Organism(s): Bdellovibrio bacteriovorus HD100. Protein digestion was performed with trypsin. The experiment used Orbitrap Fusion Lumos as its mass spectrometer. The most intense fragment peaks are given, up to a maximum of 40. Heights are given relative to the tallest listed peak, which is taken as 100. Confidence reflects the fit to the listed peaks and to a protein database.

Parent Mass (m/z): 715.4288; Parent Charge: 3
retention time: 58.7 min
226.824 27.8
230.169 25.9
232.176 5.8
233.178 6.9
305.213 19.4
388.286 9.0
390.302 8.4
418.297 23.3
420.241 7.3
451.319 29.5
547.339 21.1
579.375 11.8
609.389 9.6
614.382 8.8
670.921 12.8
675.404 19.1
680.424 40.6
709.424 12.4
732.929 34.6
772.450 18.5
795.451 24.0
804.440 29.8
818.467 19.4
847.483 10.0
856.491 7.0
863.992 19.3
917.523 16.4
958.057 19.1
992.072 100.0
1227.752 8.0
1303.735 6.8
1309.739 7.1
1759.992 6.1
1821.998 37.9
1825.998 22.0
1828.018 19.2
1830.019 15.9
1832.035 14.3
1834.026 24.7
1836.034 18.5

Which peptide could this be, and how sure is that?
(tmtpro)-LEQEIK(tmtpro)DTQK(tmtpro)
Certainty: high, 99%
Other contenders: -

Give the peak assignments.
y3 = 680.424; b7++ = 732.929; b4 = 804.440; y1 = 451.319; y4 = 795.451; b1 = 418.297; b2 = 547.339; tag ion = 305.213; y9++ = 863.992; b3 = 675.404; b5 = 917.523; y6++ = 670.921; parent-H2O+++ = 709.424; y2 = 579.375; b9++ = 847.483; y5++ = 614.382; a1 = 390.302; y5 = 1227.752

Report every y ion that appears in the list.
y1, y2, y3, y4, y5, y6 and y9.

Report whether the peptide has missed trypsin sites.
Count: 1. Location: after K6.

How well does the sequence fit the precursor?
The theoretical m/z is 715.4296, which gives an error of -1.1 ppm.

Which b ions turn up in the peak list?
b1, b2, b3, b4, b5, b7 and b9.